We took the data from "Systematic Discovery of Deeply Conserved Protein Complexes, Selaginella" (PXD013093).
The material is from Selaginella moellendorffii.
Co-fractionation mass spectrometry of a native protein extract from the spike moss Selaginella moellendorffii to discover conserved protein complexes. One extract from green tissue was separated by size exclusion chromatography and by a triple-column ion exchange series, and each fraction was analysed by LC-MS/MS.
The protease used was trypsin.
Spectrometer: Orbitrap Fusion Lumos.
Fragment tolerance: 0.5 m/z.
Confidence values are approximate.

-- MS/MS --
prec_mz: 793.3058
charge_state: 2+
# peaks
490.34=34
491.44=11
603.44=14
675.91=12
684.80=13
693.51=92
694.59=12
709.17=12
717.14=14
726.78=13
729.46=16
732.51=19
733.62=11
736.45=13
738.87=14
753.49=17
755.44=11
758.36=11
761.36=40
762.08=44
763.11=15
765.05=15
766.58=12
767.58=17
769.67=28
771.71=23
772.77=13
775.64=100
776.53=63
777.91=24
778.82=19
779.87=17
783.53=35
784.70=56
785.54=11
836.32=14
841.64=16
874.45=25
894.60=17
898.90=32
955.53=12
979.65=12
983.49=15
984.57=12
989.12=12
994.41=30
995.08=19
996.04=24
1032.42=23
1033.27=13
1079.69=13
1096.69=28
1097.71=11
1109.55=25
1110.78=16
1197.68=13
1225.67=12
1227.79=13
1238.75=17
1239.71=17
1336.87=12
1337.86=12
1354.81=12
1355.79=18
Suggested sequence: AEM(ox)EDDM(ox)ELEEGR - firm
Calculated mass: 1584.5920 Da
Precursor mass error: +3.2 ppm
Explained intensity: 26%
Backbone bonds with an ion: 8 of 12
Stretches of unproven order: A1-E2, D6-M7, E11-R13
Fragment assignments:
- 490.34: y4
- 491.44: y4 iso1
- 603.44: y5
- 693.51: y11(2+)
- 732.51: y6
- 733.62: y6 iso1
- 784.70: parent-H2O(2+)
- 836.32: b7-H2O
- 983.49: b8
- 984.57: b8 iso1
- 994.41: y8
- 1109.55: y9
- 1225.67: b10
- 1238.75: y10